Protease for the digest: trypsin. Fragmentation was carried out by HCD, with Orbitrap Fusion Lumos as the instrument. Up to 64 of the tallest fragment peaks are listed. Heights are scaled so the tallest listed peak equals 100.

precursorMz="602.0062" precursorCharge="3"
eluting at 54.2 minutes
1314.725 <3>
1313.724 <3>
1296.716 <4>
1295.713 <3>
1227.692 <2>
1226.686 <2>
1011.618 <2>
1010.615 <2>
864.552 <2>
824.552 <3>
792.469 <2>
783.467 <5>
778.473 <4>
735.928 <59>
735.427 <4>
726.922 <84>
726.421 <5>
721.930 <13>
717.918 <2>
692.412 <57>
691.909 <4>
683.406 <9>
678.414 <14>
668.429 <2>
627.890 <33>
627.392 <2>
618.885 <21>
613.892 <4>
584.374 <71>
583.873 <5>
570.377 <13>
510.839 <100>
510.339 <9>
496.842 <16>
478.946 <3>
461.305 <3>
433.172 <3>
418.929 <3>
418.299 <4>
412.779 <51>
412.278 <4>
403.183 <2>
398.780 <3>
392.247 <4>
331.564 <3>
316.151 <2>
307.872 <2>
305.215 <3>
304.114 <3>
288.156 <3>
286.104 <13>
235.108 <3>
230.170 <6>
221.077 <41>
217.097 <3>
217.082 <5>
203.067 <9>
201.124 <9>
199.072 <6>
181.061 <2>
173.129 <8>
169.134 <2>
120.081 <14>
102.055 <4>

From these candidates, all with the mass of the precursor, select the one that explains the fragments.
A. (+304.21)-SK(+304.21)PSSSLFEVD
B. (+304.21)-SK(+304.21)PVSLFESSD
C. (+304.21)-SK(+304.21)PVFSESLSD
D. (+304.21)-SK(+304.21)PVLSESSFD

C, which is (+304.21)-SK(+304.21)PVFSESLSD. Matching the b and y ions to the spectrum gives 5 for A, 7 for B, 11 for C and 5 for D.

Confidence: 0.99
Annotated peaks:
102.055	E immonium
120.081	F immonium
173.129	internal SL-CO
199.072	internal SE-H2O
201.124	internal SL
203.067	y2-H2O
217.082	internal SE
217.097	internal FS-H2O
221.077	y2
235.108	internal FS
286.104	internal SES-H2O
288.156	internal SLS
304.114	internal SES
305.215	intact tag
316.151	y3-H2O
392.247	b1
403.183	y4-H2O
412.779	b2 2+
461.305	b3 2+
510.839	b4 2+
584.374	b5 2+
618.885	b6-H2O 2+
627.890	b6 2+
683.406	b7-H2O 2+
692.412	b7 2+
726.922	b8-H2O 2+
735.928	b8 2+
783.467	b9-H2O 2+
792.469	b9 2+
824.552	b2